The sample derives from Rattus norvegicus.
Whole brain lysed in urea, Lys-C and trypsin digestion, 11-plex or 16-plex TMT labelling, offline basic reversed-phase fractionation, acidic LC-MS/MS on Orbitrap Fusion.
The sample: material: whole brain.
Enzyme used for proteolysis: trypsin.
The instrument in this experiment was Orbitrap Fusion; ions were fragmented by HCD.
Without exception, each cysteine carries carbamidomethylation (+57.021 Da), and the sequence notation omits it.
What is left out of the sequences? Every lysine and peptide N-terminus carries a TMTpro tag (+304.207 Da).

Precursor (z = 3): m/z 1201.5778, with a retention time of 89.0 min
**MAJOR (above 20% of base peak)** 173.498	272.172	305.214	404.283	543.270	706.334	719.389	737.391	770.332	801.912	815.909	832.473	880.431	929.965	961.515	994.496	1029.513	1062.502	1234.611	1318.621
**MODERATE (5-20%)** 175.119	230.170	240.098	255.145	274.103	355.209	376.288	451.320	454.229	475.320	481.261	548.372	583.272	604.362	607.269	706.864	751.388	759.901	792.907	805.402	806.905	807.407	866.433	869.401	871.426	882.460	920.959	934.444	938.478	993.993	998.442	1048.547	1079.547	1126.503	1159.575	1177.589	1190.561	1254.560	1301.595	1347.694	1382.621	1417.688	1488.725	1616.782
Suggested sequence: VAEDLESEGLM[Oxidation]AEEVQAVQQQEVYGMM[Oxidation]PR
ID confidence: 0.50
Alternative assignments: VAEDLESEGLM[Oxidation]AEEVQAVQQQEVYGM[Oxidation]MPR (0.40)
The site of the modification is ambiguous.
Fragment annotation (first sequence): 175.119 -> y1, 255.145 -> y2-NH3, 272.172 -> y2, 274.103 -> int. SEG, 305.214 -> intact tag, 355.209 -> y3-CH4SO, 376.288 -> a1, 404.283 -> b1, 475.320 -> b2, 543.270 -> y5-CH4SO, 604.362 -> b3, 607.269 -> y5, 706.334 -> y6-CH4SO, 719.389 -> b4, 770.332 -> y6, 805.402 -> y7-CH4SO, 832.473 -> b5, 869.401 -> y7, 934.444 -> y8-CH4SO, 961.515 -> b6, 998.442 -> y8, 1048.547 -> b7, 1062.502 -> y9-CH4SO, 1126.503 -> y9, 1159.575 -> b8-H2O, 1177.589 -> b8, 1190.561 -> y10-CH4SO, 1234.611 -> b9, 1254.560 -> y10, 1318.621 -> y11-CH4SO, 1347.694 -> b10, 1382.621 -> y11, 1417.688 -> y12-CH4SO, 1488.725 -> y13-CH4SO, 1616.782 -> y14-CH4SO